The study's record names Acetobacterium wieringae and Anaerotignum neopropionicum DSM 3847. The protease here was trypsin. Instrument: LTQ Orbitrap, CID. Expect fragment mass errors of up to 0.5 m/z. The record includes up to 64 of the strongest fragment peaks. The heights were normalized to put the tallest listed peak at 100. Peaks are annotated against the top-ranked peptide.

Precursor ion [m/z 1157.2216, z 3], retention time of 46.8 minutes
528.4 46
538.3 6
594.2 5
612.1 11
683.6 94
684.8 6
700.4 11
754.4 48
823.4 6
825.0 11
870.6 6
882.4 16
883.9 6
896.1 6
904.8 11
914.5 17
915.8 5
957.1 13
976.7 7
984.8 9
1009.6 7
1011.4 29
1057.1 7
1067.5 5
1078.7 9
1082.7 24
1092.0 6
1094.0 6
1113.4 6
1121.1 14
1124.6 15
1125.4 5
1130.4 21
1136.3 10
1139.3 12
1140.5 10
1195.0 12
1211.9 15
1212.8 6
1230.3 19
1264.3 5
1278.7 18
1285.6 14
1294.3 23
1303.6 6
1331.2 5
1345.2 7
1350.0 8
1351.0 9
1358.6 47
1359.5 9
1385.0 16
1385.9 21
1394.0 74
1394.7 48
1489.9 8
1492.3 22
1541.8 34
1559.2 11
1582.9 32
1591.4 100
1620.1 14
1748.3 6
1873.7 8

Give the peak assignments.
683.6 [y7], 754.4 [y8 +A], 882.4 [y9 +Q], 1082.7 [y11 +AE], 1489.9 [y14 +MFE], 1092.0 [y20 2+], 1278.7 [y23 2+ +PLY], 914.5 [b9], 1124.6 [b11 +PL], 825.0 [b15 2+], 904.8 [b16 2+ +C[Carbamidomethyl]], 1130.4 [b20 2+], 1294.3 [b23 2+ +EAE], 1394.0 [b25 2+ +QA], 1492.3 [b27 2+ +PV], 1541.8 [b28 2+ +V], 1591.4 [b29 2+ +V], 1620.1 [b30 2+ +G], 1009.6 [y19-H2O 2+], 1121.1 [b20-H2O 2+], 1285.6 [b23-H2O 2+], 1385.0 [b25-H2O 2+], 700.4 [a7], 1011.4 [b10 or y10], 1230.3 [y22 2+ or b22 2+], 1358.6 [y13 or b24 2+]

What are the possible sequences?
#1 TKEPGSQGEPLYM[Oxidation]DVC[Carbamidomethyl]TAMFEAEQAPVVVGGR (0.85)

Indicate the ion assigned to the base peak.
m/z 1591.4 corresponds to b29 2+, i.e. the first 29 residues (TKEPGSQGEPLYMDVCTAMFEAEQAPVVV), charge 2+.